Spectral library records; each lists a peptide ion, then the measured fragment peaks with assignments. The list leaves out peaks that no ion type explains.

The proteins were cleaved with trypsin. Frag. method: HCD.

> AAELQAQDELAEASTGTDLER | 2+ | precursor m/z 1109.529
{175.119, 11} <y1>
{200.103, 6} <int(QA)>
{201.087, 5} <int(AE)>
{225.123, 5} <int(EL-H2O)>
{242.150, 9} <int(LQ)>
{243.134, 5} <int(EL)>
{272.124, 59} <b3>
{304.161, 5} <y2>
{313.187, 6} <int(LQA)>
{314.171, 6} <int(AEL)>
{328.161, 5} <int(QAQ)>
{353.181, 8} <int(ELQ-H2O)>
{357.213, 8} <a4>
{371.192, 8} <int(ELQ)>
{385.208, 32} <b4>
{417.245, 21} <y3>
{442.229, 8} <int(AELQ)>
{443.188, 5} <int(QAQD)>
{495.256, 7} <b5-H2O>
{496.240, 5} <b5-NH3>
{513.266, 21} <b5>
{532.272, 9} <y4>
{566.292, 5} <b6-H2O>
{584.303, 23} <b6>
{633.320, 6} <y5>
{690.341, 29} <y6>
{712.361, 9} <b7>
{791.388, 29} <y7>
{827.389, 7} <b8>
{878.420, 64} <y8>
{908.421, 5} <y17-H2O++>
{938.420, 5} <b9-H2O>
{939.409, 5} <b9-NH3>
{949.457, 75} <y9>
{956.431, 14} <b9>
{1060.490, 8} <y10-H2O>
{1069.514, 9} <b10>
{1078.500, 72} <y10>
{1131.526, 6} <y11-H2O>
{1140.552, 6} <b11>
{1149.536, 100} <y11>
{1262.620, 49} <y12>
{1373.651, 9} <y13-H2O>
{1391.661, 36} <y13>
{1488.677, 5} <y14-H2O>
{1489.677, 6} <y14-NH3>
{1506.688, 63} <y14>
{1616.736, 9} <y15-H2O>
{1617.726, 22} <y15-NH3>
{1634.746, 46} <y15>
{1687.773, 5} <y16-H2O>
{1688.771, 7} <y16-NH3>
{1705.783, 78} <y16>
{1816.820, 11} <y17-NH3>
{1833.841, 14} <y17>
Reliability: 0.99

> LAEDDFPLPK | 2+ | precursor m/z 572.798
{120.081, 18} <F immonium>
{129.102, 13} <y1-H2O>
{147.113, 9} <y1>
{157.133, 71} <a2>
{173.092, 7} <int(AE-CO)>
{183.149, 7} <int(PL-CO)>
{185.128, 57} <b2>
{201.087, 9} <int(AE)>
{211.144, 3} <int(PL)>
{226.155, 10} <y2-H2O>
{244.165, 61} <y2>
{314.171, 3} <b3>
{316.114, 3} <int(AED)>
{342.093, 4} <int(EDD-H2O)>
{357.249, 4} <y3>
{360.104, 4} <int(EDD)>
{378.130, 4} <int(DDF)>
{454.302, 47} <y4>
{475.182, 4} <int(DDFP)>
{507.172, 4} <int(EDDF)>
{601.371, 34} <y5>
{716.397, 25} <y6>
{788.347, 5} <b7>
{831.424, 45} <y7>
{942.456, 14} <y8-H2O>
{960.466, 100} <y8>
{1013.491, 3} <y9-H2O>
{1031.504, 65} <y9>
Reliability: 0.99

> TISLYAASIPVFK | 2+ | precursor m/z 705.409
{129.102, 7} <y1-H2O>
{136.076, 54} <Y immonium>
{173.128, 11} <int(IS-CO)>
{187.144, 80} <a2>
{197.128, 6} <b2-H2O>
{201.123, 14} <int(IS)>
{215.139, 33} <b2>
{284.160, 29} <b3-H2O>
{294.181, 16} <y2>
{302.171, 23} <b3>
{344.197, 5} <int(PVF)>
{364.187, 6} <int(SLY)>
{397.244, 14} <b4-H2O>
{490.302, 100} <y4>
{603.386, 9} <y5>
{690.418, 19} <y6>
{761.455, 34} <y7>
{832.492, 45} <y8>
{995.555, 42} <y9>
{1108.637, 9} <y10>
{1195.669, 41} <y11>
Reliability: 0.99

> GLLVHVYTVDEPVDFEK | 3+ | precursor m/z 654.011
{169.133, 6} <int(PV-CO)>
{171.113, 7} <b2>
{197.128, 4} <int(PV)>
{215.102, 6} <int(VD)>
{217.082, 7} <int(DE-CO)>
{237.134, 10} <int(VH)>
{245.077, 12} <int(DE)>
{258.145, 3} <y2-H2O>
{276.155, 5} <y2>
{284.197, 6} <b3>
{312.155, 13} <int(PVD)>
{316.150, 4} <int(TVD)>
{336.203, 4} <int(VHV)>
{350.218, 9} <int(LVH)>
{367.689, 33} <y6++>
{423.224, 16} <y3>
{449.287, 7} <int(LVHV)>
{459.224, 6} <int(PVDF)>
{492.329, 4} <a5>
{520.324, 14} <b5>
{538.250, 28} <y4>
{588.266, 10} <int(PVDFE)>
{591.397, 6} <a6>
{619.392, 27} <b6>
{637.319, 18} <y5>
{716.357, 4} <y6-H2O>
{734.372, 100} <y6>
{782.456, 18} <b7>
{845.403, 14} <y7-H2O>
{863.414, 14} <y7>
{865.492, 32} <b8-H2O>
{883.503, 31} <b8>
{960.430, 4} <y8-H2O>
{964.560, 10} <b9-H2O>
{978.441, 49} <y8>
{982.571, 7} <b9>
{1077.509, 7} <y9>
{1097.598, 18} <b10>
{1178.556, 4} <y10>
{1226.640, 8} <b11>
{1341.618, 5} <y11>
Reliability: 0.90